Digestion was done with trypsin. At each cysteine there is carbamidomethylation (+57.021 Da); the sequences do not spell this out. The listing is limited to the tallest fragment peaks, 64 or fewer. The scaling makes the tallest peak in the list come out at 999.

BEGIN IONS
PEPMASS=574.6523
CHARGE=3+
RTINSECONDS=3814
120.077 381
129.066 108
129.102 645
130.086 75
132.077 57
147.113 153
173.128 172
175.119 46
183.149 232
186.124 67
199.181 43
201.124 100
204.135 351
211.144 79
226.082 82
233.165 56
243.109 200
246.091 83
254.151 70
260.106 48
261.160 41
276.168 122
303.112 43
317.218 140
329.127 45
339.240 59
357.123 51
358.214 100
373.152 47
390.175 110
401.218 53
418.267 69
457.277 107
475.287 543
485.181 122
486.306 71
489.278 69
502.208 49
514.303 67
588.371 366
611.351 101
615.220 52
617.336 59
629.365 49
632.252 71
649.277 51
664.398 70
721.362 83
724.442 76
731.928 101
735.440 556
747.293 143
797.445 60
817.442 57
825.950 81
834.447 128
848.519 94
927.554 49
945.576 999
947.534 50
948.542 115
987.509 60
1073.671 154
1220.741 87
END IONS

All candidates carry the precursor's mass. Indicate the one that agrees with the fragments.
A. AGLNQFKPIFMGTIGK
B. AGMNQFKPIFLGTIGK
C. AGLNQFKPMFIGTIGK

(B)
Ion types: b and y; matched: 8 for A, 19 for B and 11 for C.

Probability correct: 0.99
Labelled peaks:
129.07	b2
129.10	y1-18
130.09	y1-17
147.11	y1
183.15	int. PI-28
186.12	y2-18
201.12	y4-17^2+
204.14	y2
211.14	int. PI
233.17	int. IF-28
243.11	int. NQ
246.09	int. MN
260.11	b3
261.16	int. IF
276.17	int. FK
303.11	int. GMN
317.22	y3
339.24	int. KPI
357.12	b4-17
358.21	int. PIF
390.18	int. NQF
418.27	y4
457.28	y5-18
475.29	y5
485.18	b5-17
486.31	int. FKPI
502.21	b5
588.37	y6
629.37	int. PIFLGT
632.25	b6-17
649.28	b6
731.93	y13^2+
735.44	y7
797.45	y14^2+
817.44	y15-17^2+
825.95	y15^2+
848.52	y8
945.58	y9
987.51	b9
1073.67	y10
1220.74	y11